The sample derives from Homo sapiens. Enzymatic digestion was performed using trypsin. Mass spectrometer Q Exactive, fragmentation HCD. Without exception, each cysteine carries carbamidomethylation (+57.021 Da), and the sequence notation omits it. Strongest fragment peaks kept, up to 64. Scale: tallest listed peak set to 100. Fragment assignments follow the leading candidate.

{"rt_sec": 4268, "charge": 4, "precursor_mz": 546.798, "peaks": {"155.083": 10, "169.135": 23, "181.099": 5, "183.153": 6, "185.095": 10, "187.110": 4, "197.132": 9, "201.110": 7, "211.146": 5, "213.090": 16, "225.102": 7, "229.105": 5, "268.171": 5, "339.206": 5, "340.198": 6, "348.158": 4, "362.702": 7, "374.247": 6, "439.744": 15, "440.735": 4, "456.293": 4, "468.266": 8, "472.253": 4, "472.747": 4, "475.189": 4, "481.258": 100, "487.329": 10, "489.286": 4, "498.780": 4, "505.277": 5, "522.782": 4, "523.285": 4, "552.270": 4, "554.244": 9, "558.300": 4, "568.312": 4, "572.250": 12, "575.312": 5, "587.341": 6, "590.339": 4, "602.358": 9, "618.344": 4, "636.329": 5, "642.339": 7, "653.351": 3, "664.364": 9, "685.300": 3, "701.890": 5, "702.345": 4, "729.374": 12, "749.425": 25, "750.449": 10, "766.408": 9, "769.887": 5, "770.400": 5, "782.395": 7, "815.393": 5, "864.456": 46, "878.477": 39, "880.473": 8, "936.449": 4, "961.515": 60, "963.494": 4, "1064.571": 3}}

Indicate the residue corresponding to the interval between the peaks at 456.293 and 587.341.
Difference 131.048, in line with methionine (M) (residue mass 131.040).

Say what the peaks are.
456.293: y4
587.341: y5
362.702: y6^2
878.477: y8
439.744: y8^2
1064.571: y10
568.312: y11^2
653.351: y13^2
701.890: y14^2
468.266: y14^3
225.102: b2
572.250: b5
782.395: b7
936.449: b9
749.425: y15-H2O^2
554.244: b5-H2O
268.171: internal-LPG
339.206: internal-PGLA
348.158: internal-PYS
558.300: internal-PYSPL

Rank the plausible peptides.
SHPYSPLPGLASVPGHMALPR
Posterior probability: 0.99
Also possible: none

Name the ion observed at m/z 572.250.
m/z 572.250 is due to b5, that is, the first 5 residues (SHPYS), charge 1+.